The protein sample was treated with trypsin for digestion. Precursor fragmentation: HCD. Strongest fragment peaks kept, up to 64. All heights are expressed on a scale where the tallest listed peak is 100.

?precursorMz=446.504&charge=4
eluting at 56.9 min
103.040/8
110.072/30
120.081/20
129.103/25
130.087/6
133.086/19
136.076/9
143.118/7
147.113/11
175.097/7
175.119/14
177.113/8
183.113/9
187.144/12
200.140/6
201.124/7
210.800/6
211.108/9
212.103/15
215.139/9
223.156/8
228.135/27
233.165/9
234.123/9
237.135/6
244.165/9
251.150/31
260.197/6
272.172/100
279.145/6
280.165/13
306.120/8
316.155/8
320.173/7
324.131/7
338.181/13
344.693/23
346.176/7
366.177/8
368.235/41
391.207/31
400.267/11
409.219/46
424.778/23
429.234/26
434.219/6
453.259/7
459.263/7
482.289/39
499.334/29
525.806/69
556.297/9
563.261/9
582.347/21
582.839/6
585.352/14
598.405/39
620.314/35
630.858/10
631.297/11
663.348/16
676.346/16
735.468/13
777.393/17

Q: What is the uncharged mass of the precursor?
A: Using (m/z − 1.00728) × 4, the mass is 1781.987 Da.

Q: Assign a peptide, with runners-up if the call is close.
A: LHSAPNLSDLHVVRPK
Confidence: 99%

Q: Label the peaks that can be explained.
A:
110.072,H immonium
129.103,y1-H2O
130.087,y1-NH3
147.113,y1
183.113,int. LS-H2O
200.140,y5³⁺
201.124,int. LS
212.103,int. PN
223.156,a2
228.135,int. NL
237.135,int. HV
244.165,y2
251.150,b2
320.173,b3-H2O
338.181,b3
366.177,int. DLH
368.235,y6²⁺
391.207,b4-H2O
400.267,y3
409.219,b4
424.778,y7²⁺
429.234,int. LSDL
482.289,y8²⁺
499.334,y4
525.806,y9²⁺
582.347,y10²⁺
598.405,y5
620.314,b6
630.858,y11-NH3²⁺
735.468,y6

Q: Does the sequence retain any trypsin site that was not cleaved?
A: No, none.